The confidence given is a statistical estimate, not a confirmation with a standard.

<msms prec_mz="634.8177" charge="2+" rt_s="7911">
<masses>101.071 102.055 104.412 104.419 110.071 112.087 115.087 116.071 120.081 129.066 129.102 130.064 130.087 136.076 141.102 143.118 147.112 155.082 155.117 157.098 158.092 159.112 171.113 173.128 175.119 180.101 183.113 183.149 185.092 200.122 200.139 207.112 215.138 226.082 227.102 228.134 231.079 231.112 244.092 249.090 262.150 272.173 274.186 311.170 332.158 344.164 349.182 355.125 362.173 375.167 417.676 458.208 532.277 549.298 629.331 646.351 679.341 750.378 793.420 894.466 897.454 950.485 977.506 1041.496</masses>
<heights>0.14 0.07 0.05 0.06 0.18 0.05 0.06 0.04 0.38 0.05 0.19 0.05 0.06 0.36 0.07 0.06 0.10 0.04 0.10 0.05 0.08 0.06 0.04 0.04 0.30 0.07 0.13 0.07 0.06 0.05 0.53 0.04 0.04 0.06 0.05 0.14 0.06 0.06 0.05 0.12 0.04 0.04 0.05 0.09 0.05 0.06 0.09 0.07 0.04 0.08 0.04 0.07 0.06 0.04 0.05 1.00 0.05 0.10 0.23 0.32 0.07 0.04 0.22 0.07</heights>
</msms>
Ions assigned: 112.09 [Imm-R-NH3], 120.08 [Imm-F], 157.10 [int PS-CO], 158.09 [y1-NH3], 175.12 [y1], 185.09 [int PS], 200.14 [a2], 228.13 [b2], 231.08 [int M[Oxidation]T-H2O], 249.09 [int M[Oxidation]T], 262.15 [y2], 311.17 [b3-CH4SO], 332.16 [y3-NH3], 344.16 [int LM[Oxidation]T-H2O], 349.18 [y3], 362.17 [int LM[Oxidation]T], 375.17 [b3], 458.21 [b4-H2O], 532.28 [y5-NH3], 549.30 [y5], 646.35 [y6], 793.42 [y7], 894.47 [y8], 977.51 [y9-CH4SO], 1041.50 [y9]
Best match: NLM[Oxidation]TFPSISSR, 99%
Modifications: oxidation on M3
Formula: C54H89N15O18S
Theoretical neutral mass: 1267.6231 Da
Source protein: Carbonic anhydrase (cah_1, A0ABR4RKQ0)
Position in protein: 166-176
Precursor neutral mass: 1267.621 Da

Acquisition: Species: Bordetella bronchiseptica. Protein digestion was performed with trypsin. These spectra were measured on Q Exactive.